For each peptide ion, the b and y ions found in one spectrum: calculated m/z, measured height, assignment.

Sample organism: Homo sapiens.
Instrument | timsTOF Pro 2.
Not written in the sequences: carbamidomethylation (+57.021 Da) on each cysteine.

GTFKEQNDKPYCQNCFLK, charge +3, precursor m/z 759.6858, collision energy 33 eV
260.197 100 y2
524.757 88 b9 2+
563.282 38 b5
567.296 47 y4
573.283 82 b10 2+
615.276 85 y9 2+
679.323 59 y10 2+
681.339 78 y5
691.341 55 b6
793.858 85 y12 2+
805.384 63 b7
809.397 81 y6
857.887 58 y13 2+
920.411 77 b8
922.409 69 y14 2+
969.428 21 y7
986.456 50 y15 2+
1009.430 64 b16 2+
1048.506 82 b9
1059.990 60 y16 2+
1065.972 64 b17 2+
1132.491 67 y8
1229.544 38 y9
1308.622 19 b11
1472.666 19 y11

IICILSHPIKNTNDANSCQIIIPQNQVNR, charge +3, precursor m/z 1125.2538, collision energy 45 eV
855.443 66 y7
968.527 98 y8
1081.611 73 y9
1147.075 71 b20 2+
1203.617 100 b21 2+
1260.159 77 b22 2+

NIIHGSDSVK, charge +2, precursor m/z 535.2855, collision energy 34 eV
228.134 18 b2
246.181 9 y2
333.213 14 y3
341.218 29 b3
448.240 13 y4
478.277 17 b4
535.272 22 y5
535.299 12 b5
592.294 38 y6
622.331 4 b6
729.353 91 y7
737.358 10 b7
824.390 23 b8
842.437 100 y8
923.458 13 b9
955.521 9 y9

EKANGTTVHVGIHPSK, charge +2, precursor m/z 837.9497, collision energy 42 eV
331.198 61 y3
500.246 74 b5
601.294 100 b6
638.362 53 y6
702.342 68 b7
938.469 51 b9
1074.605 45 y10
1175.653 14 y11
1207.643 25 b12
1344.702 10 b13
1346.718 45 y13

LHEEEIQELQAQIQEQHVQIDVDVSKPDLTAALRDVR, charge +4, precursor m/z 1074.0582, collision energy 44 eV
274.187 54 y2
380.193 100 b3
638.278 40 b5
724.854 55 b12 2+
751.362 9 b6
877.992 88 y16 2+
909.947 84 b15 2+
992.047 48 y18 2+
1008.463 33 b8
1056.076 59 y19 2+
1105.611 94 y20 2+
1121.547 67 b9
1226.685 21 y11
1249.606 44 b10
1366.720 69 y24 2+
1448.702 36 b12

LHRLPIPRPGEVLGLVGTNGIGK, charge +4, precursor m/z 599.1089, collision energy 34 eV
317.218 14 y3
373.214 41 y8 2+
374.240 29 y4
488.283 33 y5
569.354 43 b10 2+
589.330 22 y6
633.875 66 b11 2+
646.352 50 y7
683.409 36 b12 2+
730.472 33 b6
739.951 43 b13 2+
745.420 31 y8
768.462 100 b14 2+
825.004 33 b15 2+
858.504 30 y9
915.526 19 y10
1028.610 16 y11

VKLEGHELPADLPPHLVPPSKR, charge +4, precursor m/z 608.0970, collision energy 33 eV
332.692 100 b6 2+
397.214 53 b7 2+
467.285 59 y8 2+
487.299 41 y4
515.811 65 y9 2+
527.319 34 b5
564.338 75 y10 2+
584.352 47 y5
595.314 52 b11 2+
620.880 34 y11 2+
664.378 33 b6
683.420 23 y6
700.383 15 b13 2+
713.912 39 y13 2+
762.438 41 y14 2+
793.420 5 b7
796.504 47 y7
818.980 39 y15 2+
873.981 36 b16 2+
883.502 42 y16 2+
906.504 52 b8
923.515 27 b17 2+
933.563 47 y8
1030.616 17 y9
1127.668 39 y10
1189.621 34 b11
1302.705 36 b12

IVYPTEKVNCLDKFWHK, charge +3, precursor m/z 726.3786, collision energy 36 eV
213.160 17 b2
284.172 17 y2
376.223 18 b3
470.251 15 y3
473.276 16 b4
617.319 22 y4
737.885 3 y11 2+
745.414 17 y5
802.406 39 y12 2+
852.930 26 y13 2+
854.442 20 b14 2+
860.441 12 y6
901.456 100 y14 2+
973.525 17 y7
982.988 31 y15 2+
1032.522 40 y16 2+
1133.556 2 y8
1247.599 10 y9
1346.667 6 y10

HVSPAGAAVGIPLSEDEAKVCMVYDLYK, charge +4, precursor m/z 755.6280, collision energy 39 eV
310.176 40 y2
310.661 59 b7 2+
324.167 39 b3
351.179 38 y5 2+
395.714 58 b9 2+
423.260 36 y3
424.225 62 b10 2+
480.767 40 b11 2+
538.287 45 y4
549.278 22 b6
595.783 43 y9 2+
620.315 29 b7
691.352 62 b8
701.350 4 y5
759.870 46 y12 2+
790.421 37 b9
800.419 35 y6
817.384 24 y13 2+
847.442 86 b10
881.905 52 y14 2+
925.421 50 y15 2+
931.459 14 y7
960.526 16 b11
981.963 30 y16 2+
1030.489 100 y17 2+
1091.490 26 y8
1115.542 28 y19 2+
1190.558 22 y9
1318.653 19 y10
1633.760 22 y13

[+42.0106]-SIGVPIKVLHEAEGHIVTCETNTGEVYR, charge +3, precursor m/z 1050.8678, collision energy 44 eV
300.155 49 b3
399.224 56 b4
805.438 98 b15 2+
838.405 49 y7
839.896 91 y14 2+
861.981 48 b16 2+
911.515 50 b17 2+
939.453 67 y8
949.608 55 b9
968.447 100 y17 2+
1068.496 59 y9
1215.710 18 b11
1228.526 49 y10
1329.574 8 y11
1376.690 62 y24 2+
1407.211 68 b26 2+
1428.642 9 y12

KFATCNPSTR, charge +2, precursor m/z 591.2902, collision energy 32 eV
363.199 63 y3
460.251 38 y4
574.294 61 y5
734.325 41 y6
835.373 37 y7
906.410 100 y8
906.414 48 b8
1007.461 74 b9
1053.478 78 y9

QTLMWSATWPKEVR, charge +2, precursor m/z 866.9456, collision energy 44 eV
343.198 100 b3
474.238 75 b4
628.378 80 y5
660.317 78 b5
747.349 66 b6
915.505 72 y7
1073.574 51 y9
1259.653 45 y10
1503.778 15 y12

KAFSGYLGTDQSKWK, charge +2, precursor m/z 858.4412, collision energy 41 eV
333.192 69 y2
461.287 65 y3
654.325 66 b6
676.378 91 y5
791.405 100 y6
824.430 45 b8
949.474 87 y8
1040.505 11 b10
1062.558 52 y9
1168.563 58 b11
1282.643 45 y11
1369.675 56 y12
1383.690 30 b13
1516.743 33 y13
1587.780 56 y14

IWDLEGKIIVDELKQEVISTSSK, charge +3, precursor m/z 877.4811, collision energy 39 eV
415.198 37 b3
509.257 22 y5
528.282 27 b4
584.342 37 b10 2+
622.341 34 y6
657.324 43 b5
721.409 13 y7
850.452 25 y8
890.996 26 b15 2+
895.001 56 y16 2+
955.517 30 b16 2+
978.510 39 y9
987.560 44 y18 2+
1052.081 54 y19 2+
1061.593 37 b18 2+
1068.609 37 b9
1105.109 61 b19 2+
1106.605 23 y10
1108.623 13 y20 2+
1155.633 28 b20 2+
1166.136 100 y21 2+
1259.176 32 y22 2+
1282.704 20 b11
1411.747 8 b12
1524.831 13 b13